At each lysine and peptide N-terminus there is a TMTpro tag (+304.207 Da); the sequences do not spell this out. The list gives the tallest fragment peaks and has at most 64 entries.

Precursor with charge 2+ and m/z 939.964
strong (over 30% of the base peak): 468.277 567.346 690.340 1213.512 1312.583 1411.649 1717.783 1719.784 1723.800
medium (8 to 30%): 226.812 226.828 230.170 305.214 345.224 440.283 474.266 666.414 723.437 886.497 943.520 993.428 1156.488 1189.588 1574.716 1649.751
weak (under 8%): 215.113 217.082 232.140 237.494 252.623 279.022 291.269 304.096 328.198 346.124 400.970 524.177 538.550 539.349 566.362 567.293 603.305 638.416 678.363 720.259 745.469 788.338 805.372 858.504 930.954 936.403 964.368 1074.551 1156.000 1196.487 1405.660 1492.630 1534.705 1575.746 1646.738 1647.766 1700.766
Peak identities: 215.113 is y2-NH3; 217.082 is internal SE; 232.140 is y2; 304.096 is internal GMD; 305.214 is intact tag; 328.198 is y3-NH3; 345.224 is y3; 346.124 is internal SEE; 440.283 is a1; 468.277 is b1; 474.266 is y4; 539.349 is a2; 567.346 is b2; 603.305 is y5; 638.416 is a3; 666.414 is b3; 690.340 is y6; 723.437 is b4; 788.338 is y7-NH3; 805.372 is y7; 858.504 is a5; 886.497 is b5; 930.954 is precursor-H2O^2+; 936.403 is y8; 943.520 is b6; 993.428 is y9; 1074.551 is b7; 1156.488 is y10; 1189.588 is b8; 1196.487 is y11-NH3; 1213.512 is y11; 1312.583 is y12; 1405.660 is b10; 1411.649 is y13; 1534.705 is b11
Peptide: YVVGYGMDSEELGR
Estimated probability: 70%
Other candidates: YVVGYGMDSEEIGR (30%)
Neutral mass: 1877.913 Da

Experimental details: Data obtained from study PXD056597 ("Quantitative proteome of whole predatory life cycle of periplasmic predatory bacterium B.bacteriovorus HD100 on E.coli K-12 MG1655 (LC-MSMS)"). Material from Bdellovibrio bacteriovorus HD100 was analysed. Recorded for this sample: strain: HD100 and K-12 MG1655; material: cell pellet; genotype: wild type; medium: Ca/HEPES buffer. enzyme=trypsin. Instrument: Orbitrap Fusion Lumos.